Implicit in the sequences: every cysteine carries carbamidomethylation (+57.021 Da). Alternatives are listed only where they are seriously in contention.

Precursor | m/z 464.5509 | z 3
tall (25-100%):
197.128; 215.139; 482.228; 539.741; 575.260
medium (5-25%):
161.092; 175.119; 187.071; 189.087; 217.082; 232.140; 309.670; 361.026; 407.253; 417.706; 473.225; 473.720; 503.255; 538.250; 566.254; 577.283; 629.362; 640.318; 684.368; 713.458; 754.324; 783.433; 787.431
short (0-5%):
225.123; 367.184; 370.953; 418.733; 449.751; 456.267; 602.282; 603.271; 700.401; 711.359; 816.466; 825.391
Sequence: EIADETDRETGR
Match probability: 0.99
Mods: none; Chemical formula: C54H90N18O25; Theoretical neutral mass: 1390.6325 Da; Precursor error: -1.1 ppm; Matched intensity: 62%; Cleavages seen: 8 of 11; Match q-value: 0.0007; Order taken from the database: E1-I2, R8-T10
Explained peaks: [(175.119, "y1"), (232.140, "y2"), (309.670, "y5^2"), (367.184, "y6^2"), (417.706, "y7^2"), (482.228, "y8^2"), (539.741, "y9^2"), (575.260, "y10^2"), (473.225, "y8-H2O^2"), (473.720, "y8-NH3^2"), (566.254, "y10-H2O^2"), (225.123, "b2-H2O"), (215.139, "a2"), (187.071, "AD internal"), (189.087, "TD-CO internal"), (217.082, "TD internal")]

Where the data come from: In terms of species, the sample is from Nicotiana benthamiana. Recorded for this sample: material: leaf. The digestion used trypsin. The spectra come from Q Exactive, and fragmentation was by HCD.